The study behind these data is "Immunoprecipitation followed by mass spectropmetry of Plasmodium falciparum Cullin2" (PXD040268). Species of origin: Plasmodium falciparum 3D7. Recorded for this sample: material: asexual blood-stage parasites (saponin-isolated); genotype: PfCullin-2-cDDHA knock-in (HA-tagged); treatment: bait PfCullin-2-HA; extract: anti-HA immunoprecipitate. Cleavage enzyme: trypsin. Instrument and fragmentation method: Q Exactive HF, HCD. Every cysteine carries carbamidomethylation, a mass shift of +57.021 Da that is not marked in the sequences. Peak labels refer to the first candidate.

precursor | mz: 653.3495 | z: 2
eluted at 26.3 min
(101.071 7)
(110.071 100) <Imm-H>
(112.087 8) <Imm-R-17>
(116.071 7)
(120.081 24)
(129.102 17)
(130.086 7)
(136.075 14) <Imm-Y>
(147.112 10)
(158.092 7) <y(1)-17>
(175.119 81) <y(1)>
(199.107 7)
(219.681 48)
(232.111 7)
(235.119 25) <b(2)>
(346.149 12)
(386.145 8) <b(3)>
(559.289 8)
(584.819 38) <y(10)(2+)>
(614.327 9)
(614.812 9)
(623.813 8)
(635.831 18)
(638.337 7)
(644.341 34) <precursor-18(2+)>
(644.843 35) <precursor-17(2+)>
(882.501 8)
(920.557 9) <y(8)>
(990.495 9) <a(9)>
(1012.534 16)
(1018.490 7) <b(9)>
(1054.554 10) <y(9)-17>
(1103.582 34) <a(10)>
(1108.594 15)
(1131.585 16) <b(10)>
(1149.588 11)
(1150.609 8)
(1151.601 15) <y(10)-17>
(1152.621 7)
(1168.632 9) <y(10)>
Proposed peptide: HPEYAVSVLLR, carrying a sodium ion in place of a proton (+21.982 Da) at an undetermined site
Conf.: 0.90
Competing matches: -
Protein: Albumin (ALB, P02769) | Location: 361-371 | Protein's organism: Bos taurus